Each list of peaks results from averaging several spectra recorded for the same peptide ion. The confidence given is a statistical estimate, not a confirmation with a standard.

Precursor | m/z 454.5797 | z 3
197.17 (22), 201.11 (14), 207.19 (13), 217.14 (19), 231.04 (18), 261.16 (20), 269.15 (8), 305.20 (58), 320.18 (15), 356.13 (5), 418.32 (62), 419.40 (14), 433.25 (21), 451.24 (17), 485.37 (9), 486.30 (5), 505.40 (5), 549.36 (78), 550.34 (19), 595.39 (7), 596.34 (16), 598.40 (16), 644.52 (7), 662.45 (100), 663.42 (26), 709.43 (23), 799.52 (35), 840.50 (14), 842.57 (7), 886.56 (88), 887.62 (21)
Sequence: SQFLSHLMLGTK
Reliability: secure
Theoretical neutral mass: 1360.7173 Da; Intensity explained: 65%
Fragment matches: 305.20 y3; 418.32 y4; 419.40 y4 M+1; 549.36 y5; 550.34 y5 M+1; 644.52 y6-H2O; 662.45 y6; 663.42 y6 M+1; 799.52 y7; 886.56 y8; 887.62 y8 M+1

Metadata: Source organism: Zea mays. Method used for fragmentation: HCD. Fragment masses are of low resolution, good to about 0.5 m/z.